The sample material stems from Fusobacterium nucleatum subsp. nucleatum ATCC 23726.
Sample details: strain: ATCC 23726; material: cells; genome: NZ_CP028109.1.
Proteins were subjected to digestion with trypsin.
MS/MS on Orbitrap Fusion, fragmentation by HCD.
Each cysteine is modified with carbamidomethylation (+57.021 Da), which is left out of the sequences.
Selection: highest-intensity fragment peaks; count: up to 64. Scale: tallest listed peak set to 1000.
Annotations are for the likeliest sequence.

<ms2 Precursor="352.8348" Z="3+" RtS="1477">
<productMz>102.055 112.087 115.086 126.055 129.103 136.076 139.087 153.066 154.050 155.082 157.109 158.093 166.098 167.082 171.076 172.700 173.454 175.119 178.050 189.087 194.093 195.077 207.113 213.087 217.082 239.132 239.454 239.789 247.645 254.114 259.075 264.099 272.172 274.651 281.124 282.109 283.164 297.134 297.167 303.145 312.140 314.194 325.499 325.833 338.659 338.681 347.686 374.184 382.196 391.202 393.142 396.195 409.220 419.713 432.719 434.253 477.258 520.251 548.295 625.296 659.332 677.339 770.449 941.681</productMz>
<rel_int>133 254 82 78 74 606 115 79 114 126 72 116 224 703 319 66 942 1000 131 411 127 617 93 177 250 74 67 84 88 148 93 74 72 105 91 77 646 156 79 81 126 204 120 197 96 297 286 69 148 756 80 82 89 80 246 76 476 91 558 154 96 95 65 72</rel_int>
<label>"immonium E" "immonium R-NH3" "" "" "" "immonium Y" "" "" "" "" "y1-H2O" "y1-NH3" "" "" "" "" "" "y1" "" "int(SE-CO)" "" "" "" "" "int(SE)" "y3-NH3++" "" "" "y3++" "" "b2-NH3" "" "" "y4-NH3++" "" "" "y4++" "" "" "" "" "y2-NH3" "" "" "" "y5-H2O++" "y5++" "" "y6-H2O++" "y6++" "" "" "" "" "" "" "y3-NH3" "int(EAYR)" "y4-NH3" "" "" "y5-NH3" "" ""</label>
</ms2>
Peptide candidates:
* QM[Oxidation]SEAYRR (prob. 99%)
Mods: oxidation on M2
Monoisotopic mass: 1055.4818 Da
Precursor error: +0.7 ppm
Protein match: Isoleucine--tRNA ligase (ileS, Q8RH47)
Organism: Fusobacterium nucleatum
Stretches of unproven order: Q1-M2, Y6-R7